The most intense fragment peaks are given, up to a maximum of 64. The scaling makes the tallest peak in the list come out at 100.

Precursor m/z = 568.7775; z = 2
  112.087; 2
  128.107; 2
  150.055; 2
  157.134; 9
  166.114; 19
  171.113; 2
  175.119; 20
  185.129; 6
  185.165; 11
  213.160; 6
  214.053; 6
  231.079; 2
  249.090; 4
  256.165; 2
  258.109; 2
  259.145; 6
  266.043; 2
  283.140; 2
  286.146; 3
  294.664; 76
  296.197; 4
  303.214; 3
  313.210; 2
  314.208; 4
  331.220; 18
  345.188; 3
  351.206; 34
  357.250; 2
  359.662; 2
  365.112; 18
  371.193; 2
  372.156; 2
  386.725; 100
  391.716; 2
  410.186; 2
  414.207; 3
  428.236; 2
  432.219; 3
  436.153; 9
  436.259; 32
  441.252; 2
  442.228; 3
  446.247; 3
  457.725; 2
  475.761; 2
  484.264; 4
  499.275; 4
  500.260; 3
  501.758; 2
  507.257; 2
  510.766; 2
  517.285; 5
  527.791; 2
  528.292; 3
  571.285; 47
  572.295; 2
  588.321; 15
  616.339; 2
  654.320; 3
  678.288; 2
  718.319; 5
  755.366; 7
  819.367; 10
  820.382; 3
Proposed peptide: NC[Trioxidation]VAIAADRR [90%]
Calculated monoisotopic mass: 1135.5404 Da; Intensity explained: 66%; Cleavages seen: 8 of 9; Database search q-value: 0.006; From protein: Proteasome subunit beta type-3 (PSMB3, P49720); Protein positions: 18-27; Protein's organism: Homo sapiens
What each peak is:
y7 2+	386.725
y5 2+	294.664
y6 2+	351.206
y8 2+	436.259
y1	175.119
y2	331.220
b3	365.112
y5	588.321
int(AI-CO)	157.134
b4	436.153
int(AI)	185.129
y4	517.285
y4-H2O	499.275
y3	446.247
int(AADR)	414.207
y4-NH3	500.260
R-NH3 immonium	112.087
int(AIA)	256.165
y2-H2O	313.210
y3-H2O	428.236
int(IAAD)	371.193
b2	266.043
int(VA)	171.113
int(AAD)	258.109

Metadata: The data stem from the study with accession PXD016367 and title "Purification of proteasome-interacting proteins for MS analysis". In terms of species, the sample is from Homo sapiens. Conditions of this sample: strain: HCT116; material: cells; genotype: PSMD6-EGFP-3xFLAG knock-in (homozygous); treatment: formaldehyde cross-linking 0.2%; extract: anti-FLAG pull-down, FLAG peptide elution. Digestion was done with trypsin. Run on Q Exactive, fragmented with HCD.